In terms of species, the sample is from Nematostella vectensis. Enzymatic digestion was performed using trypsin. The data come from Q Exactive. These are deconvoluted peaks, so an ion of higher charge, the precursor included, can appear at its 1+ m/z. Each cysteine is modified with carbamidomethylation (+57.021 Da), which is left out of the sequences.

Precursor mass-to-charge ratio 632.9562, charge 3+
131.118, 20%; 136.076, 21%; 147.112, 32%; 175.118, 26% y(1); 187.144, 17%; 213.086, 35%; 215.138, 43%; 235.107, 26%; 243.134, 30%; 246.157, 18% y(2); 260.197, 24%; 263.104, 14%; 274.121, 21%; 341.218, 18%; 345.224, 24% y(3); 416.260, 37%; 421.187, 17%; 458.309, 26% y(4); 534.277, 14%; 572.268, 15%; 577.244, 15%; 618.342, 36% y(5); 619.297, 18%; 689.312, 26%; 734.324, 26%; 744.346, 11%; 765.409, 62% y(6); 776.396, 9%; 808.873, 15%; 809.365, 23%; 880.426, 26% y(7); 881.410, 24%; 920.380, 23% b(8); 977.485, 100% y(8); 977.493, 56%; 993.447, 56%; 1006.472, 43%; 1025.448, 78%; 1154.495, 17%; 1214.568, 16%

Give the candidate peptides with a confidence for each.
ACKETQSDPDFCIVAR
Estimated confidence: 0.99
Alternative assignments: n/a

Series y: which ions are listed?
y1, y2, y3, y4, y5, y6, y7 and y8.

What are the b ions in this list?
b8.